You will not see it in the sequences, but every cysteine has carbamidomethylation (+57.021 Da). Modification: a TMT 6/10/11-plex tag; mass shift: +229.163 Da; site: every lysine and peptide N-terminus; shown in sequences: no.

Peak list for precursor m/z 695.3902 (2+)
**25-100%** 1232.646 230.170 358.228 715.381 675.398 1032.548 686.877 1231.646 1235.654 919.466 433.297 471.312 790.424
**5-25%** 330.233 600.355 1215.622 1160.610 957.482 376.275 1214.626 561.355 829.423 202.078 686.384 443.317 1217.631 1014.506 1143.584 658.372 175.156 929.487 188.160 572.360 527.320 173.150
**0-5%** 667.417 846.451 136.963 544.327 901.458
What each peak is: 376.28 = y1 +K, 433.30 = y2 +G, 561.36 = y3 +Q, 675.40 = y4 +N, 790.42 = y5 +D, 919.47 = y6 +E, 1032.55 = y7 +I, 358.23 = b1 +Q, 471.31 = b2 +I, 600.36 = b3 +E, 715.38 = b4 +D, 829.42 = b5 +N, 957.48 = b6 +Q, 1014.51 = b7 +G, 544.33 = y3-NH3, 658.37 = y4-NH3, 901.46 = y6-H2O, 330.23 = a1, 443.32 = a2, 572.36 = a3, 929.49 = a6, 686.38 = prec-H2O++, 686.88 = prec-NH3++, 230.17 = tag ion
Proposed sequence: QIEDNQGK 99%
Mods: only the fixed ones
Theoretical neutral mass: 1388.7665 Da
Precursor mass error: -0.5 ppm
Share of listed intensity explained: 68%
Bonds covered: 7 of 7
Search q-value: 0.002
Measured neutral mass: 1388.766 Da

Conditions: The origin of the sample is Chryseobacterium sp. P567. Proteins were subjected to digestion with trypsin. Setup: Orbitrap Exploris 480, HCD.